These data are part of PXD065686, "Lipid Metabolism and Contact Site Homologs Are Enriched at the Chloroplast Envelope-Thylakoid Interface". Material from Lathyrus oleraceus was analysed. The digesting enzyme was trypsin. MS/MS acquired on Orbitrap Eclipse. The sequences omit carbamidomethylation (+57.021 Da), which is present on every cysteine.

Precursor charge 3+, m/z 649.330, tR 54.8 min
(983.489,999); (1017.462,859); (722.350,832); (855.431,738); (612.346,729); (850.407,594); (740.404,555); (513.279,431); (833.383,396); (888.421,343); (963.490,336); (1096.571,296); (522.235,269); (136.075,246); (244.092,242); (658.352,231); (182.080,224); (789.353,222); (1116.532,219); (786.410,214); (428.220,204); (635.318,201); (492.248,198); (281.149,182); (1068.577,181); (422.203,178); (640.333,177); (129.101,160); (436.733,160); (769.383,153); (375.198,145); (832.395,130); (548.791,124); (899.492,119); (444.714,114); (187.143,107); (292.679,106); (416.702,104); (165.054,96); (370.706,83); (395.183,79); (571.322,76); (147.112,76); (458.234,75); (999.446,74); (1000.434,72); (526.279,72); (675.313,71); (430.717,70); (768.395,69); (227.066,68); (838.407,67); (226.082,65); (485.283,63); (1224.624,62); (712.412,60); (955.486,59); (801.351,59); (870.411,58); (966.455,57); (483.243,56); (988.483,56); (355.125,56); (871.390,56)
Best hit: LRNEVQDQLQSLM[Oxidation]NNK
Match probability: 0.99
From protein: SLH domain-containing protein (KIW84_012805, A0A9D5BIE7) | Location: 757-772 | Precursor neutral mass: 1944.968 Da
Interpreted peaks: 147.112 [y1]; 375.198 [y3]; 522.235 [y4]; 635.318 [y5]; 722.350 [y6]; 850.407 [y7]; 963.490 [y8]; 513.279 [b4]; 612.346 [b5]; 740.404 [b6]; 370.706 [b6^2+]; 855.431 [b7]; 428.220 [b7^2+]; 983.489 [b8]; 492.248 [b8^2+]; 1096.571 [b9]; 548.791 [b9^2+]; 1224.624 [b10]; 129.101 [y1-18]; 458.234 [y4-64]; 571.322 [y5-64]; 658.352 [y6-64]; 786.410 [y7-64]; 832.395 [y7-18]; 833.383 [y7-17]; 416.702 [y7-18^2+]; 899.492 [y8-64]; 838.407 [b7-17]; 966.455 [b8-17]; 483.243 [b8-18^2+]; 485.283 [a4]; 712.412 [a6]; 1068.577 [a9]; 226.082 [internal NE-18]; 244.092 [internal NE]